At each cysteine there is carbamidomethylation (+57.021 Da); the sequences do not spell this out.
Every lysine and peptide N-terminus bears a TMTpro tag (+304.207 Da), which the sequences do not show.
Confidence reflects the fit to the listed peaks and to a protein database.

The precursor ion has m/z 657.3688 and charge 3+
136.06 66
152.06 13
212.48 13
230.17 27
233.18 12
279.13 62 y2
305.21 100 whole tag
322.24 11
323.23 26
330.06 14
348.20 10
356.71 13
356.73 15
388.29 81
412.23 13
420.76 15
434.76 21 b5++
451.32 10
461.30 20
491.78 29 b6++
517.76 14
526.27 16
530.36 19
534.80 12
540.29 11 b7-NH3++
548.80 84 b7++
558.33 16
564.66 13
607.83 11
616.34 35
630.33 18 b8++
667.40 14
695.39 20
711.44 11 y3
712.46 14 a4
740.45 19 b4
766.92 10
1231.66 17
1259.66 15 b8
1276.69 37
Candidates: {"R[+28.0313]GGHQNNYKPY": "75%"}

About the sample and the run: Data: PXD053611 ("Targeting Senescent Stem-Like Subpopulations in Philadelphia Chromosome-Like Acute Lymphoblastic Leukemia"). The sample comes from Mus musculus. Sample details: run type: fraction series; material: leukemia cells from xenograft; health: CRLF2-rearranged Ph-like B-cell acute lymphoblastic leukemia; treatment: ruxolitinib in vivo; extract: TiO2 phosphopeptide enrichment; mixed channels: ruxolitinib 0, 3, 7, 28, 56 days in two xenograft models; fraction: 3. Cleavage enzyme: trypsin. Recorded with HCD fragmentation (instrument: Q Exactive HF).